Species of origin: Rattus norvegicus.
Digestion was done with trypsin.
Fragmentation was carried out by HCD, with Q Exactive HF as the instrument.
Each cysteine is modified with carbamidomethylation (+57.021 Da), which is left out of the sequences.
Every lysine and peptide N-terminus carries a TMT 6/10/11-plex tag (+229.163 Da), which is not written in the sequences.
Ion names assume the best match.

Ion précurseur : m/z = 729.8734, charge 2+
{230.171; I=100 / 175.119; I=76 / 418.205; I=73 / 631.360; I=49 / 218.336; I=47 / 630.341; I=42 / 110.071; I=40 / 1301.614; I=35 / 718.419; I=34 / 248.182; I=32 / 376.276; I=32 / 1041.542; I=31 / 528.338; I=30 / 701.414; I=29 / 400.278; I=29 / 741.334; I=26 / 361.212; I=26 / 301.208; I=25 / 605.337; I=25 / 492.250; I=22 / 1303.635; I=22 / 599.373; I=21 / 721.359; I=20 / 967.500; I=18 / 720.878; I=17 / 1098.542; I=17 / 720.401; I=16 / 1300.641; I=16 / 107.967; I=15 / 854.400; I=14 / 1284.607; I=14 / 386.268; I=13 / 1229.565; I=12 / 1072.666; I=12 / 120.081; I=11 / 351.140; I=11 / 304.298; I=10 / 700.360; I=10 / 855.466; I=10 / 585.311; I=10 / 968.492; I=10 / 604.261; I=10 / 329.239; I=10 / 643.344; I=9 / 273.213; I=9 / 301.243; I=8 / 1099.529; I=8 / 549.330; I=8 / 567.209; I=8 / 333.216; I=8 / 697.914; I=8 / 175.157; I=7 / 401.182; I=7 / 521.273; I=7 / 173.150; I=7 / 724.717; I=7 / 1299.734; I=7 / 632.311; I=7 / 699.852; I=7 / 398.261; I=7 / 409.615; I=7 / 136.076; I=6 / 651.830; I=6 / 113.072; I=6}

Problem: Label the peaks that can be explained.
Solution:
110.071,Imm-H
175.119,y1+
230.171,intact tag
333.216,a1+
361.212,b1+
401.182,y3-NH3+
418.205,y3+
492.250,b2+
521.273,b7++
585.311,b8++
604.261,y5+
605.337,b3+
718.419,b4+
720.878,parent-H2O++
721.359,parent-NH3++
741.334,y6+
854.400,y7+
855.466,b5+
967.500,y8+
1041.542,b7+
1098.542,y9+
1284.607,b9+

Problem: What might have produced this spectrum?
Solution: {"MMLIHADQDR": 0.99}

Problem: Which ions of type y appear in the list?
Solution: y1, y3, y5, y6, y7, y8 and y9.

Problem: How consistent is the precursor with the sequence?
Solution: Since the calculated m/z is 729.8734, the error works out to 0.0 ppm.

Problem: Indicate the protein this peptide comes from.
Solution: Coatomer subunit beta (Copb1, P23514), residues 195 to 204.